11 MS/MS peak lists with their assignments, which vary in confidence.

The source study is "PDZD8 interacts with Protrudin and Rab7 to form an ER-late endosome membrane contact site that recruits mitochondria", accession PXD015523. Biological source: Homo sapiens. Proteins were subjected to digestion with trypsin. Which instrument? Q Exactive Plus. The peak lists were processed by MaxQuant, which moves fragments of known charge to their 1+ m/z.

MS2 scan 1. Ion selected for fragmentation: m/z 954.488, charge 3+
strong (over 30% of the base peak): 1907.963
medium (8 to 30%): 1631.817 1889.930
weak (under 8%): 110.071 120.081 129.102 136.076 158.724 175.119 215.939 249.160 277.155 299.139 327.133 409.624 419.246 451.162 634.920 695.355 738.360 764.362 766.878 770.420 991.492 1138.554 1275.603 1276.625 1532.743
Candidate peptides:
#1 [Acetyl]-MNPVNATALYISASRLVLNYDPGDPK, toss-up
#2 M[Oxidation]TEKEVLESPKPSFPAETRQSGLQR, long shot
Another sequence also explains some of the peaks.
Peaks accounted for (best match): y17 = 1907.963, b15 = 1631.817, internal LY = 277.155, imm. Y = 136.076, internal LY-CO = 249.160, y1-H2O = 129.102

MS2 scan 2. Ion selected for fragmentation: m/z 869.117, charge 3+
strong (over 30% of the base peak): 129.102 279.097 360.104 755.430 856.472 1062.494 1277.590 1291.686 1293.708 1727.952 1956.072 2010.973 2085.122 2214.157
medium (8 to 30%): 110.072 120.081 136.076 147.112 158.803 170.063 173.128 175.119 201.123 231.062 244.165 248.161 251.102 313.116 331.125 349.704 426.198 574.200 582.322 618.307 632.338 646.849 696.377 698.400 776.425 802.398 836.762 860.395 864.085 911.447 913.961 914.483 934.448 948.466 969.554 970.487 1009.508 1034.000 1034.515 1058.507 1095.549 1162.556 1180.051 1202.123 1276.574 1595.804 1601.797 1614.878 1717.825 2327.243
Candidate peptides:
#1 DYIEEEVIDEKGNVVLKGELSAR, very likely
Calculated mass: 2604.3283 Da
Peaks accounted for: y20 = 2214.157, y19 = 2085.122, y16 = 1727.952, b2 = 279.097, y18 = 1956.072, y15 = 1614.878, y1 = 175.119, y6 = 632.338, a2 = 251.102, y21 = 2327.243, imm. Y = 136.076

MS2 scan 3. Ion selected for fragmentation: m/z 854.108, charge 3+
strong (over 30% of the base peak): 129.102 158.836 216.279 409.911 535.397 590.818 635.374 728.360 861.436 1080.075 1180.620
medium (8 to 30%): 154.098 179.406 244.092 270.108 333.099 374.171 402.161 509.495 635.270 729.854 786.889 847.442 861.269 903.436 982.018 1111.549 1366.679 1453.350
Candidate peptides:
#1 ASENPVLQNIQADPTIVC[Carbamidomethyl]TSFKK, toss-up
Peaks accounted for: y10 = 1180.620, y19++ = 1080.075, y1-H2O = 129.102, y10++ = 590.818, y15++ = 861.436, y17++ = 982.018, y12 = 1366.679, b4 = 402.161, b3-H2O = 270.108

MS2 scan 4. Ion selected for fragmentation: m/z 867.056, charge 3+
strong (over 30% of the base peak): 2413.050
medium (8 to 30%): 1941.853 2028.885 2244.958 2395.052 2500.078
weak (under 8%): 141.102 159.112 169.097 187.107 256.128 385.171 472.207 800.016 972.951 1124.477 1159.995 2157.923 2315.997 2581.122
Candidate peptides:
#1 VSPASESPFSEEESREFNPSSSGR, very likely
Calculated mass: 2598.1470 Da
Peaks accounted for: y22 = 2413.050, y20 = 2244.958, y17 = 1941.853, y18 = 2028.885, y22-H2O = 2395.052, y23 = 2500.078, y21 = 2315.997, y19 = 2157.923, b2-H2O = 169.097, a2 = 159.112, b2 = 187.107, internal SPA = 256.128, internal PASE = 385.171

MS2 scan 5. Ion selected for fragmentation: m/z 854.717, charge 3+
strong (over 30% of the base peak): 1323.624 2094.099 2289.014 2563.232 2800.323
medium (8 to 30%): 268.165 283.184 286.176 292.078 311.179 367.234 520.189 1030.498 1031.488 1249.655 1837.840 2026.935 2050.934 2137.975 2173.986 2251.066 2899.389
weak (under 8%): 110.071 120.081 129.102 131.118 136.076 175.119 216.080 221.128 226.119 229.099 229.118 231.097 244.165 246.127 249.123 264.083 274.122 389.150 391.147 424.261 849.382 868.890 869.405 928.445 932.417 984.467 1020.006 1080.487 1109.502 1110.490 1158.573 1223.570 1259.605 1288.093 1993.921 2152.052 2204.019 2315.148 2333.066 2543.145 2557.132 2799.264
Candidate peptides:
#1 LC[Carbamidomethyl]DFGSATTISHYPDYSWSAQR, toss-up
Peaks accounted for: y20 = 2289.014, y18 = 2026.935, y19 = 2173.986, y9 = 1109.502, b3 = 389.150, b2 = 274.122, imm. Y = 136.076, y1 = 175.119, imm. H = 110.071, a2 = 246.127, imm. F = 120.081

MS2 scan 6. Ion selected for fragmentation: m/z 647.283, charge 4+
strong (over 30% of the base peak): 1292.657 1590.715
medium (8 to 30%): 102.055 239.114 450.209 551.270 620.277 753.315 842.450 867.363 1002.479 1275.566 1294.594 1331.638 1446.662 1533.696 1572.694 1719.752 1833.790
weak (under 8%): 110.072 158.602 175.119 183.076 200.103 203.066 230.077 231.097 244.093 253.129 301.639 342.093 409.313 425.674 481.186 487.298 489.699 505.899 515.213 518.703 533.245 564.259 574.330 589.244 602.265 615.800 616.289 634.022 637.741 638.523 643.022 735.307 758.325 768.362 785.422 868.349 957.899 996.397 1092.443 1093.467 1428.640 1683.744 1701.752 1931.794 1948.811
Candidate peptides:
#1 HTPNTSDNEGSDTEVC[Carbamidomethyl]GPNSPSKR, near certain
Calculated mass: 2585.1048 Da
Peaks accounted for: y15 = 1590.715, y9 = 1002.479, y13 = 1446.662, y12 = 1331.638, y14 = 1533.696, y8 = 842.450, y10++ = 551.270, b7 = 753.315, b2 = 239.114, y16 = 1719.752, y17 = 1833.790, b6-H2O = 620.277, y15-H2O = 1572.694, b8 = 867.363, b4 = 450.209, imm. E = 102.055, b9 = 996.397, y16-H2O = 1701.752, y11++ = 615.800, y18 = 1948.811, b5-H2O = 533.245, y7 = 785.422, internal PNTSD = 515.213, y18-NH3 = 1931.794, internal NE = 244.093, y13-H2O = 1428.640, imm. H = 110.072, b9-H2O++ = 489.699, y4 = 487.298, b7-H2O = 735.307, internal DN = 230.077, y1 = 175.119, b8-NH3++ = 425.674, y5 = 574.330, internal SD = 203.066, b10-NH3++ = 518.703, precursor-NH3++++ = 643.022, internal TE = 231.097

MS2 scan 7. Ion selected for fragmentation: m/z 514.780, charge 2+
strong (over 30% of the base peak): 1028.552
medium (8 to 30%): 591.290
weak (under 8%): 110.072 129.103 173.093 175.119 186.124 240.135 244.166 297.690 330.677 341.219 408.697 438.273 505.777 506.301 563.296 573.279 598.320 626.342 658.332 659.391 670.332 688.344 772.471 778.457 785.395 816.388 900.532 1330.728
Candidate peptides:
#1 RYSPSPPPK, very likely
Calculated mass: 1027.5451 Da
Peaks accounted for: precursor = 1028.552, b5 = 591.290, b5-H2O = 573.279, y4 = 438.273, y3 = 341.219, y1-H2O = 129.103, b6 = 688.344, b6-H2O = 670.332, b7 = 785.395, precursor-H2O++ = 505.777, y2 = 244.166, a5 = 563.296

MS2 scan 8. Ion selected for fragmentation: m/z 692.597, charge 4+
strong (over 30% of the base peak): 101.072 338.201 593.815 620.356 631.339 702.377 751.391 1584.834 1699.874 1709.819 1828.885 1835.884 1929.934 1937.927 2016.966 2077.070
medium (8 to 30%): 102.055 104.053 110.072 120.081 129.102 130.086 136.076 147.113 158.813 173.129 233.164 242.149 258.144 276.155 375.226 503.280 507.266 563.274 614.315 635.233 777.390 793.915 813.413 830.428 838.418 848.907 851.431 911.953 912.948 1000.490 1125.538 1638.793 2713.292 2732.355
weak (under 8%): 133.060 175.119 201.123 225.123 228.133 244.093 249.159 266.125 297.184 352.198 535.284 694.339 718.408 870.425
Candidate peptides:
#1 LQHQLMSTEDALRDALDQAQQVEK, near certain
Calculated mass: 2766.3607 Da
Peaks accounted for: y15 = 1699.874, b15 = 1709.819, y6 = 702.377, b17 = 1937.927, y17 = 1929.934, y18 = 2016.966, b6 = 751.391, b5 = 620.356, imm. Q = 101.072, y5 = 631.339, y16 = 1828.885, y14 = 1584.834, y1 = 147.113, y1-H2O = 129.102, b4 = 507.266, y3 = 375.226, b2 = 242.149, y1-NH3 = 130.086, y7 = 830.428, b14 = 1638.793, imm. M = 104.053, y2 = 276.155, y4 = 503.280, imm. H = 110.072, y7-NH3 = 813.413, b16++ = 911.953, y18-NH3++ = 1000.490, b7 = 838.418, y5-NH3 = 614.315, y2-H2O = 258.144, imm. E = 102.055, internal QH = 266.125, internal QV = 228.133, internal DQ = 244.093, b2-NH3 = 225.123

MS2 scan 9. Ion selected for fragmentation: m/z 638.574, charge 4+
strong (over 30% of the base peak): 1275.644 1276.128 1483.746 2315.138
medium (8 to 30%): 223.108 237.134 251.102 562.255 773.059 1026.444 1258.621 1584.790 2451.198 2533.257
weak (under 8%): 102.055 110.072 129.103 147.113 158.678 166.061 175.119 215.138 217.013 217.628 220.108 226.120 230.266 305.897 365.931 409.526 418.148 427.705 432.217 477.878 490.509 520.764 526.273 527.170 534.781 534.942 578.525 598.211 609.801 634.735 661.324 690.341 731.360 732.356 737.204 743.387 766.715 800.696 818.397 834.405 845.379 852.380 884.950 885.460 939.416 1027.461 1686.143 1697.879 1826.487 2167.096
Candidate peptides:
#1 VHSESDKAITPQAQEELQKQER, very likely
Calculated mass: 2550.2674 Da
Peaks accounted for: b12-H2O = 1275.644, y12 = 1483.746, y20 = 2315.138, y13 = 1584.790, b2 = 237.134, y10 = 1258.621, y1 = 175.119, y14 = 1697.879, y15++ M+1 = 885.460, b8++ = 427.705, imm. H = 110.072, internal PQ = 226.120, y15++ = 884.950, imm. E = 102.055, internal IT = 215.138, y3 = 432.217

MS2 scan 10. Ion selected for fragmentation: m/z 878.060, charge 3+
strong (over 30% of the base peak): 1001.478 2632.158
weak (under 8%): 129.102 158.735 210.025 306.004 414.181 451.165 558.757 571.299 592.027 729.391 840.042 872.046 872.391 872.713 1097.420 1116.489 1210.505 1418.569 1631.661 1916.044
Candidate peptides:
#1 DRWISENQDSADVDPQEHSFTR, toss-up
Peaks accounted for: precursor = 2632.158, y8 = 1001.478, precursor-NH3+++ = 872.391, precursor-H2O+++ = 872.046, b4 = 571.299, y9++ = 558.757

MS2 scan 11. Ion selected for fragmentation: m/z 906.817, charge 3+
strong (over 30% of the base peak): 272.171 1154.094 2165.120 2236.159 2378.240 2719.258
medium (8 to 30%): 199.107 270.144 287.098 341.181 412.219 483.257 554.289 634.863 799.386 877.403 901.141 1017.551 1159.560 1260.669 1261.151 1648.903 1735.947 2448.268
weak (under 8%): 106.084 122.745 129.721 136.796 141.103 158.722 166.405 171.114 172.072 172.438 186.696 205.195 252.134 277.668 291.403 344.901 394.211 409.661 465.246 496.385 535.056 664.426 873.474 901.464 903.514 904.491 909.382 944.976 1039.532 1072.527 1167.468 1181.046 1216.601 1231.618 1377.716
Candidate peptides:
#1 KPGEARPAPAQKPAQLKEEKMEER, toss-up
Peaks accounted for: y20++ = 1154.094, y19 = 2236.159, b4 = 412.219, b5 = 483.257, precursor-NH3+++ = 901.141, b9 = 904.491, b5-H2O = 465.246, b4-H2O = 394.211